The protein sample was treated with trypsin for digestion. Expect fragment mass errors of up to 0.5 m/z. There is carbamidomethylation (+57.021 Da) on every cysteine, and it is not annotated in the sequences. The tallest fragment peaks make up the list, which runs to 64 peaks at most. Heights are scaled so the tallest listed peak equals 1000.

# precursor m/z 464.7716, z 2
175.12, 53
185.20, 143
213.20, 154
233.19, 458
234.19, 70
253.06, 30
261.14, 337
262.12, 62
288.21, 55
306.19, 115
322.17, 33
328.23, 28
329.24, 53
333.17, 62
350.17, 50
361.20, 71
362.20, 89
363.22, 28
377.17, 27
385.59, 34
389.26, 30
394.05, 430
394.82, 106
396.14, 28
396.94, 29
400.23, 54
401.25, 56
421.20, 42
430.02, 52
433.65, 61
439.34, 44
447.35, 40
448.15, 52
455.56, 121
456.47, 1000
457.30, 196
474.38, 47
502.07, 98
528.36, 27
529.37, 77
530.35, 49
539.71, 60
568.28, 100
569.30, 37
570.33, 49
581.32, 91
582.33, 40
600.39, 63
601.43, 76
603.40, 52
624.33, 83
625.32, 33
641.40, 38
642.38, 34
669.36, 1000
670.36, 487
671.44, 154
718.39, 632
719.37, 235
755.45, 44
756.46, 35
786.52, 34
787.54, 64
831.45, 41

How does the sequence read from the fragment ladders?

A precursor at m/z 464.7716 with charge 2+ means a neutral mass of 927.529 Da.

Series: y; read from: C-terminus; start: water plus a proton (19.018):
y1 175.12: +156.10 = R
y2 288.21: +113.09 = L/I
y3 401.25: +113.04 = L/I
y4 529.37: +128.12 = K/Q
y5 600.39: +71.02 = A
y6 786.52: +186.13 = W
Last y ion to MH+: 142.02 = possibly A + A

b series, N-terminal end first, starting from the mass of a proton (1.007):
b ion 329.24: +328.23 = unidentified residues
b ion 400.23: +70.99 = A
b ion 528.36: +128.13 = K/Q
b ion 641.40: +113.04 = L/I
Delta (MH+ - H2O - last b): 269.13 = perhaps L/I + R (order unknown)

Sequence with mass gaps: <142.02>WA(K/Q)LLR. Mass does not tell L from I, so L stands for either.

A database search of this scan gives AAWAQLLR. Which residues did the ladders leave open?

142.02 = AA (calculated 142.074)
Total: 927.529 Da calculated, 927.529 Da from the precursor.

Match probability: 99%
Explained peaks: 175.12 (y1); 288.21 (y2); 329.24 (b3); 394.05 (y6²⁺); 400.23 (b4); 401.25 (y3); 455.56 (prec-H2O²⁺); 528.36 (b5); 529.37 (y4); 600.39 (y5); 624.33 (b6-NH3); 625.32 (b6-NH3+i); 641.40 (b6); 786.52 (y6)